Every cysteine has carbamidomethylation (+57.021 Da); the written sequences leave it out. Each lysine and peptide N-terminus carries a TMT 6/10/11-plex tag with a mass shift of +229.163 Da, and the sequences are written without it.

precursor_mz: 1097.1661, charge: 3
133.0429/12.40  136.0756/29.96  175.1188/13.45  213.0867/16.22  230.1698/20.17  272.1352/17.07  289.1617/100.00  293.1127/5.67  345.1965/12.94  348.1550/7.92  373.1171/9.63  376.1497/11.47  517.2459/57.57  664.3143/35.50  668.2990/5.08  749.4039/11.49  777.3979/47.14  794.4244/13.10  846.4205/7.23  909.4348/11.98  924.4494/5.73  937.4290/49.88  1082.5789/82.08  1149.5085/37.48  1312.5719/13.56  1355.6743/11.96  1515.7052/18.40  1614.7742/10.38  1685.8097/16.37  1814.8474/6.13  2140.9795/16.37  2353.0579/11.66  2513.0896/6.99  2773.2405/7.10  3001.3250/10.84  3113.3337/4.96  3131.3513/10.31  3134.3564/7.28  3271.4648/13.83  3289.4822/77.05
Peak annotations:
* 175.1188 = y1 +R
* 289.1617 = y2 +N
* 668.2990 = y5 +TYD
* 1082.5789 = y7 +GK
* 1355.6743 = y10 +GTD
* 1515.7052 = y11 +C
* 1614.7742 = y12 +V
* 1685.8097 = y13 +A
* 1814.8474 = y14 +E
* 2140.9795 = y16 +YY
* 2353.0579 = y18 +PD
* 2513.0896 = y19 +C
* 2773.2405 = y21 +FI
* 345.1965 = b1 +D
* 517.2459 = b3 +GD
* 664.3143 = b4 +F
* 777.3979 = b5 +I
* 937.4290 = b6 +C
* 1149.5085 = b8 +PD
* 1312.5719 = b9 +Y
* 3001.3250 = b22
* 272.1352 = y2-NH3
* 749.4039 = a5
* 909.4348 = a6
* 3289.4822 = p
* 213.0867 = internal-PD
* 293.1127 = internal-YE
* 373.1171 = internal-CPD
* 376.1497 = internal-PDY
* 133.0429 = Imm-C(cam)
* 136.0756 = Imm-Y
* 230.1698 = whole tag
ID: DGDFICPDYYEAVCGTDGKTYDNR
Est. probability: 99%
Calculated mass: 3288.4745 Da
Intensity explained: 92%
Backbone bonds with an ion: 16 of 23
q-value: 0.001
Protein's organism: Homo sapiens
Precursor neutral mass: 3288.476 Da

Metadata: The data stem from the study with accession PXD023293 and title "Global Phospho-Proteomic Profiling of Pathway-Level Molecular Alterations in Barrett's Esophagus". Sample: Homo sapiens. Proteins were proteolysed with trypsin. Data acquired on Q Exactive HF-X. Fragments with a clear isotope pattern were recalculated as singly charged ions.